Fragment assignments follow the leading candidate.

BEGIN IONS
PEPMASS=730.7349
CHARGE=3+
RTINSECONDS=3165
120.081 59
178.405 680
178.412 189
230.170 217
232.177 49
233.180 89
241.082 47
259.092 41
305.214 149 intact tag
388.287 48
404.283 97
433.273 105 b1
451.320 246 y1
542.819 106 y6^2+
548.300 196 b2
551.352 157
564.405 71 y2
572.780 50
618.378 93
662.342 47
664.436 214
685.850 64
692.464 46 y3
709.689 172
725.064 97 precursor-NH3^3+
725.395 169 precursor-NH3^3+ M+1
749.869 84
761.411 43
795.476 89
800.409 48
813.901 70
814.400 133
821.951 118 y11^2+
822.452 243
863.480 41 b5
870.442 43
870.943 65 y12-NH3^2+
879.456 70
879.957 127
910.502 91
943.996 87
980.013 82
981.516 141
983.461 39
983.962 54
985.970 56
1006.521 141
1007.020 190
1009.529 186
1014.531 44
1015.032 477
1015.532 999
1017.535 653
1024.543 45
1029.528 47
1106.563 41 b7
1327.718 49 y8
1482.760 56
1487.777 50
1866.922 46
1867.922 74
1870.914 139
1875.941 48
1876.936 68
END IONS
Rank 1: (tmtpro)-QDTTLNELQEQLK(tmtpro) plus a sodium ion in place of a proton (+21.982 Da), site not determined
Est. probability: 40%

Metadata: Source species: Homo sapiens. The study tests whether degrading MDM2 (KTX-049, KT-253) activates p53 more potently than inhibiting it (DS-3032) in Merkel cell carcinoma. In this dataset, virus-positive MCC cell lines MKL-1 and WaGa were treated in triplicate with DMSO, KTX-049 or DS-3032 for 1 or 24 h. Their proteomes were profiled by TMT multiplexing, with each run being one fraction of a cell-line plex. Cleavage enzyme: trypsin. Acquisition details: instrument Orbitrap Fusion Lumos, fragmentation HCD.